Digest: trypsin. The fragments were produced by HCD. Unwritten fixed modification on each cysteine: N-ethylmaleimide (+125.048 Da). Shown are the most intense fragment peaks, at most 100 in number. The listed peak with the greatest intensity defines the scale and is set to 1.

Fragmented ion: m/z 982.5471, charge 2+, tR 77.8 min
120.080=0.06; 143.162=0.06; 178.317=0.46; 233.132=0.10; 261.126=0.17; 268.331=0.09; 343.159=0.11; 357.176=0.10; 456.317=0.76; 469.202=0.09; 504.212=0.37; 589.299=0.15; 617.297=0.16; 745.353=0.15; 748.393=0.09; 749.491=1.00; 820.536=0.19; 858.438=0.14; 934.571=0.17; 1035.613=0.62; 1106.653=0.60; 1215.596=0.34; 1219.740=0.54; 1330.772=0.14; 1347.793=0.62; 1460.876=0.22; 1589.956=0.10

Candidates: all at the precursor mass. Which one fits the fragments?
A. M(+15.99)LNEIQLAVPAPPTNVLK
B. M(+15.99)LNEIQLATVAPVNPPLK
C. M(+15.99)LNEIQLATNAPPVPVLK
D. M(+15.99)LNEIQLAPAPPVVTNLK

Option C, M(+15.99)LNEIQLATNAPPVPVLK.

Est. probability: 99%
Peak assignments: 749.491 -> y7 | 456.317 -> y4 | 1347.793 -> y13 | 1035.613 -> y10 | 1106.653 -> y11 | 1219.740 -> y12 | 504.212 -> b4 | 1215.596 -> b11 | 1460.876 -> y14 | 820.536 -> y8 | 934.571 -> y9 | 261.126 -> b2 | 617.297 -> b5 | 589.299 -> a5 | 745.353 -> b6 | 1330.772 -> y13-NH3 | 858.438 -> b7 | 233.132 -> a2 | 357.176 -> internal LNE